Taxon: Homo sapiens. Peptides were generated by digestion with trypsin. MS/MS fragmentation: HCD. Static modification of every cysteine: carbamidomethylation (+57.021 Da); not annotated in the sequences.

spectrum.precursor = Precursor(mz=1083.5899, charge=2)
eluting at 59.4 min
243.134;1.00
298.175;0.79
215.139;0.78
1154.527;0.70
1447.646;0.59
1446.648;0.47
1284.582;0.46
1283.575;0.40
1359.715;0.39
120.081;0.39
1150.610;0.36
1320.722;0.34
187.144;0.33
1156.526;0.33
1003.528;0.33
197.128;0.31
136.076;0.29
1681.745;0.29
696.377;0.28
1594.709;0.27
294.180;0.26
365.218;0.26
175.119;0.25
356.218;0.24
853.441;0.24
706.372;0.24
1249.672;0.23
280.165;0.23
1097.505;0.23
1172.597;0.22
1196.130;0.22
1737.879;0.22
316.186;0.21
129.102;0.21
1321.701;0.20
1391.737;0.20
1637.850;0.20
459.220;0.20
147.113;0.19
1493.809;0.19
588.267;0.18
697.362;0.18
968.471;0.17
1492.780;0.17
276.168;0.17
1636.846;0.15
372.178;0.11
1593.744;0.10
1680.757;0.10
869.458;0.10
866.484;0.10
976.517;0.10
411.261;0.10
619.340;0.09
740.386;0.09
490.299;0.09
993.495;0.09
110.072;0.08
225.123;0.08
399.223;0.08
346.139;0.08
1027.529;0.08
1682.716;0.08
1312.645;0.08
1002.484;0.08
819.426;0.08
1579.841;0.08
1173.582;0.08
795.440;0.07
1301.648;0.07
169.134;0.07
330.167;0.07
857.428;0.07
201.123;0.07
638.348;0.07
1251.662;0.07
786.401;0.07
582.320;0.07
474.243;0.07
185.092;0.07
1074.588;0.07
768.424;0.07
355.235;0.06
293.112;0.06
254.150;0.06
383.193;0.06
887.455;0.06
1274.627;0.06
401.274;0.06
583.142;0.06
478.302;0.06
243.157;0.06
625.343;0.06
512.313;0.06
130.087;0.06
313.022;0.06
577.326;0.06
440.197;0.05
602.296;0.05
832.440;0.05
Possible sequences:
#1 ITTITGSTAAVFHAVSMIAFK (99%)
Mods: none
Molecular formula: C99H160N24O28S
Mass error: +4.5 ppm
Matched intensity: 38%
Bond coverage: 18 of 20
Protein: Poly(rC)-binding protein 4 (PCBP4, P57723)
Location: 62-82
Neutral mass: 2165.165 Da
Order not shown by the fragments: I1-T2, S16-M17
Fragment matches:
110.072 imm. H
120.081 imm. F
129.102 y(1)-H2O
130.087 y(1)-NH3
147.113 y(1)
187.144 a(2)
197.128 b(2)-H2O
215.139 b(2)
294.180 y(2)
298.175 b(3)-H2O
316.186 b(3)
365.218 y(3)
411.261 b(4)-H2O
478.302 y(4)
512.313 b(5)-H2O
625.343 y(11)^2
696.377 y(6)
795.440 y(7)
866.484 y(8)
869.458 y(17)^2
976.517 y(19)^2
1003.528 y(9)
1074.588 p-H2O^2
1150.610 y(10)
1249.672 y(11)
1320.722 y(12)
1391.737 y(13)
1492.780 y(14)
1579.841 y(15)
1636.846 y(16)
1637.850 y(16) isotope
1737.879 y(17)